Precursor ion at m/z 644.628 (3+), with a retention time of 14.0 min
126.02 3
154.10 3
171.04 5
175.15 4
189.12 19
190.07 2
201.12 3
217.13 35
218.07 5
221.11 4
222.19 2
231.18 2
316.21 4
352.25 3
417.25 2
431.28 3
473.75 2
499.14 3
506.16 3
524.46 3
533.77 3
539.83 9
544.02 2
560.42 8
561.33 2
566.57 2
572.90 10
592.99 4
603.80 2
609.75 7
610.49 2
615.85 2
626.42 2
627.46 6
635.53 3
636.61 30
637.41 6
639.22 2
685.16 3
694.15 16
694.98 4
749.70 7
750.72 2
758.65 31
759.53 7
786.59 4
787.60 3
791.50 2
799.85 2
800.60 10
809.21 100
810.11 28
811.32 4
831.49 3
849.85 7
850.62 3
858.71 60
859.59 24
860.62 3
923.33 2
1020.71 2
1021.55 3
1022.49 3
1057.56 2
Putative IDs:
#1 SEVTEDSHTDRDSQGLR (confidence 0.99)
Monoisotopic mass: 1930.8617 Da
Matched intensity: 63%
Organism: Toxoplasma gondii
Observed mass: 1930.862 Da
Peaks accounted for: y1 (175.15), a2 (189.12), b2 (217.13), b3 (316.21), b4 (417.25), y8 2+ (473.75), y9 2+ (524.46), y14 3+ (539.83), y5 (560.42), y5 iso1 (561.33), y15 3+ (572.90), y10 2+ (592.99), y11 2+ (636.61), y12 2+ (694.15), y13 2+ (758.65), y14 2+ (809.21), y7 (831.49), y15 2+ (858.71)

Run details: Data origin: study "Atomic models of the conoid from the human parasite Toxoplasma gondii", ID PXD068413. The sample is from Toxoplasma gondii. Proteins were subjected to digestion with trypsin. Instrument | Orbitrap Eclipse. MS2 resolution: low (0.5 m/z tolerance).